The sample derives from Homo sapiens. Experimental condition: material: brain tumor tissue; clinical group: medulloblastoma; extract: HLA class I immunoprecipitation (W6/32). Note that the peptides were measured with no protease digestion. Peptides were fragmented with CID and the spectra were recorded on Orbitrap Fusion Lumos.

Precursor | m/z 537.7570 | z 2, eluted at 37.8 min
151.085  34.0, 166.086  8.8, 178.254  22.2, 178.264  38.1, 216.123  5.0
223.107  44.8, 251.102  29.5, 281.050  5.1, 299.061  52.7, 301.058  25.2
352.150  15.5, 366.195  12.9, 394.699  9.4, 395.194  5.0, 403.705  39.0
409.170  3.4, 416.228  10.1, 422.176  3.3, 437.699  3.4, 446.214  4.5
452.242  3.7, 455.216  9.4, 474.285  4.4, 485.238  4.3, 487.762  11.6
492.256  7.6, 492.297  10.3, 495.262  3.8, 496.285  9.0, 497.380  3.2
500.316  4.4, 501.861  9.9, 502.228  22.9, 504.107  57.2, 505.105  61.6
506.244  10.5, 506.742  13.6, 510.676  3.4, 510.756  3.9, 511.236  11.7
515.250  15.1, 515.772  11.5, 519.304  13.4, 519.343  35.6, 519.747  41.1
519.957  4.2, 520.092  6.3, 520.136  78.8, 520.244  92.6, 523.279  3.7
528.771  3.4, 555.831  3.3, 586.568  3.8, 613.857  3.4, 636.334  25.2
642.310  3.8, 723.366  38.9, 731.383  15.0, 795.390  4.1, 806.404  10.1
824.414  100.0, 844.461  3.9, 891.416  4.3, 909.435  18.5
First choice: SYTSVKENF
Assignment confidence: 0.99
Modifications: none; Chemical formula: C48H71N11O17; Monoisotopic mass: 1073.5029 Da; Intensity explained: 38%; Bond coverage: 6 of 8; Species: Homo sapiens; Order not fixed by the main ion series: S1-Y2, V5-K6
Peak assignments: 166.09 is y1 | 409.17 is y3 | 636.33 is y5 | 723.37 is y6 | 824.41 is y7 | 251.10 is b2 | 352.15 is b3 | 795.39 is b7 | 909.44 is b8 | 455.22 is b8(2+) | 806.40 is y7-H2O | 403.71 is y7-H2O(2+) | 485.24 is y8-H2O(2+) | 520.24 is b5-H2O | 891.42 is b8-H2O | 446.21 is b8-H2O(2+) | 223.11 is a2